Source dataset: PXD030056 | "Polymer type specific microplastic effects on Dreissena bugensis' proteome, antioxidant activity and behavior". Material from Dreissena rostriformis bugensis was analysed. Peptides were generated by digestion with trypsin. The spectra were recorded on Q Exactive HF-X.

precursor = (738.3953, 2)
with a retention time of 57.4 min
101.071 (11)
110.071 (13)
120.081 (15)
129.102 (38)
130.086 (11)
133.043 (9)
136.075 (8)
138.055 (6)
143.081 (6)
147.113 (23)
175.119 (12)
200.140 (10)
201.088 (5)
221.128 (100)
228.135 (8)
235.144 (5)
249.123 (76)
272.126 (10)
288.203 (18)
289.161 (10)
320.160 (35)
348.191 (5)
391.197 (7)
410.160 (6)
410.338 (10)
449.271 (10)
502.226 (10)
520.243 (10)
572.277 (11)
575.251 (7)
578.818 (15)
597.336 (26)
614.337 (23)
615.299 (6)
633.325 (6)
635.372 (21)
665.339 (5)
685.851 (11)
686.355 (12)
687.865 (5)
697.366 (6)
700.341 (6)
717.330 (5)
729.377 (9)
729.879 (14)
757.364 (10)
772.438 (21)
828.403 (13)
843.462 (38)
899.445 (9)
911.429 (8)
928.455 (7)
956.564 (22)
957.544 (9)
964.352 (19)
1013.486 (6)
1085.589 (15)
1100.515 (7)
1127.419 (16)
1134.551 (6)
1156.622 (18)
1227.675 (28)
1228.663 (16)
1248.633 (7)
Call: TFAAEIAHSVSSKK [secure]
Modifications: none | Elemental formula: C65H106N18O21 | Monoisotopic mass: 1474.7780 Da | Mass error: -1.3 ppm | Bond coverage: 11 of 13 | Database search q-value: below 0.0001 | Source protein: 60S ribosomal protein L32 (DPMN_000925, A0A9D4MJ77) | Residues: 94-107
Peaks accounted for:
ion	m/z
a2	221.13
b2	249.12
y8	843.46
y1-H2O	129.10
b3	320.16
y12	1227.68
y12(2+)	614.34
y1	147.11
y9	956.56
y7	772.44
y6	635.37
y11	1156.62
Imm-F	120.08
y10	1085.59
y11(2+)	578.82
parent-NH3(2+)	729.88
Imm-H	110.07
b7-H2O	686.36
y1-NH3	130.09
b5-H2O	502.23
b5	520.24
y4	449.27
internal AAE	272.13
parent-H2O(2+)	729.38
b9	928.46
b4	391.20
internal AA	143.08
b6	633.33
y13(2+)	687.87
b13(2+)	665.34
internal AE	201.09